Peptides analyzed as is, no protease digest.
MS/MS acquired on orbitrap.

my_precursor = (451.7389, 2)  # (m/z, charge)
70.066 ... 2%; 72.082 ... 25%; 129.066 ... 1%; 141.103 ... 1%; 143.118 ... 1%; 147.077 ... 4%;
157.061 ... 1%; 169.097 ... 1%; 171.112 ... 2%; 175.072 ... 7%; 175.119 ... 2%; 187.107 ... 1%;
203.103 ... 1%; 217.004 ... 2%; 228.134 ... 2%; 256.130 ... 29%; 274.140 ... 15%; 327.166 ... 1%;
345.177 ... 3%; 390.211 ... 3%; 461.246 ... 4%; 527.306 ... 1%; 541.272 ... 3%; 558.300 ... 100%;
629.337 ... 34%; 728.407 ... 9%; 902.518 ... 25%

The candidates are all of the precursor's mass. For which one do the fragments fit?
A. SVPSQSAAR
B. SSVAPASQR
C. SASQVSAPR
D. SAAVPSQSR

Best fit: B
How many b and y ions match? 2 for A, 9 for B, 1 for C and 2 for D.

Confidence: confident
Labelled peaks: {"y_1": 175.119, "y_3": 390.211, "y_4": 461.246, "y_5": 558.300, "y_6": 629.337, "y_7": 728.407, "b_2": 175.072, "b_3": 274.140, "b_4": 345.177, "y_5-NH3": 541.272, "b_2-H2O": 157.061, "b_3-H2O": 256.130, "b_4-H2O": 327.166, "a_2": 147.077, "internal AP-CO": 141.103, "internal VA-CO": 143.118, "internal AP": 169.097, "internal VA": 171.112, "internal SV": 187.107, "Imm-P": 70.066, "Imm-V": 72.082}